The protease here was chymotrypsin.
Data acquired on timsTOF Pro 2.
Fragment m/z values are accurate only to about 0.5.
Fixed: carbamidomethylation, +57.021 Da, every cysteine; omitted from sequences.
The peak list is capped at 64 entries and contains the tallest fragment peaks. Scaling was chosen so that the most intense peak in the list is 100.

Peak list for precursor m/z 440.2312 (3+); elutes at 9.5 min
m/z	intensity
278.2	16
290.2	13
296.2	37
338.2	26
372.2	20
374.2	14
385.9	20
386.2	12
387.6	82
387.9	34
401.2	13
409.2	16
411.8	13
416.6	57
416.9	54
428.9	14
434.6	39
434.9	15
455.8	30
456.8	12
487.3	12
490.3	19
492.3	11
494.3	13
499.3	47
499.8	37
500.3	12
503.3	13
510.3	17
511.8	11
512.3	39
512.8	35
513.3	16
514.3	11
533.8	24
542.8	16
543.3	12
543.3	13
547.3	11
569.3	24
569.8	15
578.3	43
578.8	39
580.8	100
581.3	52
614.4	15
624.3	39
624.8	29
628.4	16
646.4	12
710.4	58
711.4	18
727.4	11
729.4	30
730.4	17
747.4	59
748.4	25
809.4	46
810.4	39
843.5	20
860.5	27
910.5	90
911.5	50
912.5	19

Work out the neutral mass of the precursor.
The m/z less the proton mass (1.00728), all multiplied by 3, is 1317.672 Da.

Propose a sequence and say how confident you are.
ASHITVERKDY
Reliability: 99%

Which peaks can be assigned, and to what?
b3-H2O (278.2), b3 (296.2), y9+++ (387.6), b4 (409.2), y10+++ (416.6), p-H2O+++ (434.6), y7++ (455.8), b5-H2O (492.3), b5 (510.3), b9++ (511.8), b10++ (569.3), y9++ (580.8), y4 (581.3), y10++ (624.3), y5 (710.4), y5 M+1 (711.4), y6 (809.4), y7 (910.5), y7 M+1 (911.5)

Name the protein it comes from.
Neurofilament medium polypeptide (NEFM, P07197), residues 251 to 261.

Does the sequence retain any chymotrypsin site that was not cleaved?
None present.